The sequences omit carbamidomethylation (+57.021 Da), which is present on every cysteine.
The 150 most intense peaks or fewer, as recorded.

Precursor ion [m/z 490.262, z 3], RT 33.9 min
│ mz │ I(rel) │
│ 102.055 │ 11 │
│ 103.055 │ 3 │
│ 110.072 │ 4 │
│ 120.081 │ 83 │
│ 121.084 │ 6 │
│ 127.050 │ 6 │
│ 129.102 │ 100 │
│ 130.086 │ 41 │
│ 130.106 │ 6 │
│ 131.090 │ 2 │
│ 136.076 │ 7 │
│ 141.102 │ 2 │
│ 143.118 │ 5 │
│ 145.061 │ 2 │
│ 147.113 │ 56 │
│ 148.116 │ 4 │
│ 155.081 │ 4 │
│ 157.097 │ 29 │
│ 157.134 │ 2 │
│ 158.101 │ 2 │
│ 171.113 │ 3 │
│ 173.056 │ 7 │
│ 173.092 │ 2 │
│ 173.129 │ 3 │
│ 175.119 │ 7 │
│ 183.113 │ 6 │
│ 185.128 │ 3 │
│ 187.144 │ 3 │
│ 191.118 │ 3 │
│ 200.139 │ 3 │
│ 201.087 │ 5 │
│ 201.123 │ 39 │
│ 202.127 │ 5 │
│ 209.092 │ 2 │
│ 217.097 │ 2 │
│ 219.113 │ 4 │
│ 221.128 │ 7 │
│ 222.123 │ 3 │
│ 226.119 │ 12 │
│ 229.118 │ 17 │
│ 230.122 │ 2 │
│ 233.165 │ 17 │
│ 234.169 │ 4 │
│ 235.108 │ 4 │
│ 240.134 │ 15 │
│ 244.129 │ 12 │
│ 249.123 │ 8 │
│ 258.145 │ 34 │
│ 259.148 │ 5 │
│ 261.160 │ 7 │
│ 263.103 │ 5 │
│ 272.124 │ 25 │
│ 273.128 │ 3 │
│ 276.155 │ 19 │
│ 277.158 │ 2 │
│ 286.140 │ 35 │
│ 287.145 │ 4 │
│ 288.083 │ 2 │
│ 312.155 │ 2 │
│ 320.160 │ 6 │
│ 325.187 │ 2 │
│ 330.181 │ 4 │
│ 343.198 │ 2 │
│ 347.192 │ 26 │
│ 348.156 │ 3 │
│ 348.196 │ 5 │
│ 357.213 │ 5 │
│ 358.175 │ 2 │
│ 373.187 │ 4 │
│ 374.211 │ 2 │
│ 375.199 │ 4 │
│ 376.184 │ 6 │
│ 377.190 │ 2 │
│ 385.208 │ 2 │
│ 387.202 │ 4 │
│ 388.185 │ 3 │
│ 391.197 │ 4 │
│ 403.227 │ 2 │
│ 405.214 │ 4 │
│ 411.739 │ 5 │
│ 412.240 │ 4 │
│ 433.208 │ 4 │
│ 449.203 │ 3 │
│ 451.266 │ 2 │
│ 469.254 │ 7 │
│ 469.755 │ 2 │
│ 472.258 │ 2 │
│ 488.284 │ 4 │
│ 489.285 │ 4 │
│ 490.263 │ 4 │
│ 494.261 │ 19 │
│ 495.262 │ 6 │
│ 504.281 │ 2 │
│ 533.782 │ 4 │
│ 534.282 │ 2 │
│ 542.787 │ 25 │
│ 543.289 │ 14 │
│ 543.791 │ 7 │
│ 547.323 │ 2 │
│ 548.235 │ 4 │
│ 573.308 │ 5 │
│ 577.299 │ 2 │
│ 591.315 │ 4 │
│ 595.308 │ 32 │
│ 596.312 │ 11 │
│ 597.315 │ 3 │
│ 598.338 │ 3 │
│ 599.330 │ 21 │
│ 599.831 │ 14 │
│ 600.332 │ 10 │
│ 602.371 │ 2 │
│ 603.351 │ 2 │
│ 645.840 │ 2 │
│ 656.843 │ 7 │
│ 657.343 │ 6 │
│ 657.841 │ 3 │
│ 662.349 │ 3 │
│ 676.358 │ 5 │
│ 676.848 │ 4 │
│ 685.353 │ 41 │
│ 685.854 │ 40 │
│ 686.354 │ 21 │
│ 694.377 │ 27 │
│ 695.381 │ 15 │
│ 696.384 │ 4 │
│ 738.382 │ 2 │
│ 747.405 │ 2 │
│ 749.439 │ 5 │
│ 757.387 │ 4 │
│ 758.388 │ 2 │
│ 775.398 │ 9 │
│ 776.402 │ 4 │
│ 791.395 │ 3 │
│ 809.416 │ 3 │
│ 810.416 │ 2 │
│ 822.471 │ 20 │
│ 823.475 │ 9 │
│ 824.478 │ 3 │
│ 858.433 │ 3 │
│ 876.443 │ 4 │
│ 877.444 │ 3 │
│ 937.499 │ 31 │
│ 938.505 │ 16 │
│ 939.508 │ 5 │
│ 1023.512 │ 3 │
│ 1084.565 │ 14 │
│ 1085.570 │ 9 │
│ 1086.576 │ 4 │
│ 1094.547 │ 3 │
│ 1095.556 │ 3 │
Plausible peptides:
1. VGDLFDKVTFAEK: confident, 99%
Modified residues: none | Formula: C68H105N15O21 | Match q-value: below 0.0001 | From protein: Adenylosuccinate synthetase (purA, B6EMQ2) | Residues: 149-161 | Species: Aliivibrio salmonicida | Neutral mass: 1467.764 Da | Order not shown by the fragments: none
Fragment matches:
y1+: 147.113
y2+: 276.155
y3+: 347.192
y4+: 494.261
y5+: 595.308
y6+: 694.377
y7+: 822.471
y7++: 411.739
y8+: 937.499
y8++: 469.254
y9+: 1084.565
y9++: 542.787
y10++: 599.330
y11++: 656.843
y12++: 685.353
b2+: 157.097
b3+: 272.124
b4+: 385.208
b7+: 775.398
y1-NH3+: 130.086
y2-H2O+: 258.145
y5-H2O+: 577.299
y7-NH3++: 403.227
y9-H2O++: 533.782
b7-H2O+: 757.387
a2+: 129.102
a3+: 244.129
a4+: 357.213
a7+: 747.405
parent+++: 490.263
GD-CO internal: 145.061
GD internal: 173.056
AE-CO internal: 173.092
VT-CO internal: 173.129
VT-H2O internal: 183.113
FA-CO internal: 191.118
AE internal: 201.087
VT internal: 201.123
FA internal: 219.113
TF-CO internal: 221.128
DL internal: 229.118
LF-CO internal: 233.165
FD-CO internal: 235.108
TF internal: 249.123
LF internal: 261.160
FD internal: 263.103
GDL internal: 286.140
TFA internal: 320.160
DKV internal: 343.198
FAE internal: 348.156
DLF internal: 376.184
FDK internal: 391.197
GDLF internal: 433.208
TFAE internal: 449.203
LFDK internal: 504.281
imm. E: 102.055
imm. F: 120.081
imm. F iso1: 121.084
a2+ iso1: 130.106
y1-NH3+ iso1: 131.090
y1+ iso1: 148.116
b2+ iso1: 158.101
VT internal iso1: 202.127
DL internal iso1: 230.122
LF-CO internal iso1: 234.169
y2-H2O+ iso1: 259.148
b3+ iso1: 273.128
y2+ iso1: 277.158
GDL internal iso1: 287.145
y3+ iso1: 348.196
DLF internal iso1: 377.190
y7++ iso1: 412.240
y8++ iso1: 469.755
y4+ iso1: 495.262
y9-H2O++ iso1: 534.282
y9++ iso1: 543.289
y9++ iso2: 543.791
y5+ iso1: 596.312
y5+ iso2: 597.315
y10++ iso1: 599.831
y10++ iso2: 600.332
y11++ iso1: 657.343
y11++ iso2: 657.841
y12++ iso1: 685.854
y12++ iso2: 686.354
y6+ iso1: 695.381
y6+ iso2: 696.384
b7-H2O+ iso1: 758.388
b7+ iso1: 776.402
y7+ iso1: 823.475
y7+ iso2: 824.478
y8+ iso1: 938.505
y8+ iso2: 939.508
y9+ iso1: 1085.570
y9+ iso2: 1086.576

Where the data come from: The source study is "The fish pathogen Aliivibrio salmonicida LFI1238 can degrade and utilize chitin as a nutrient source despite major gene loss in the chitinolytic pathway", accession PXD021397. The sample was obtained from Aliivibrio salmonicida LFI1238. Conditions of this sample: strain: LFI1238; medium: minimal medium with 1% beta-chitin as sole carbon source; time: mid-exponential phase. Peptides were generated by digestion with trypsin. Instrument = Q Exactive; fragmentation = HCD.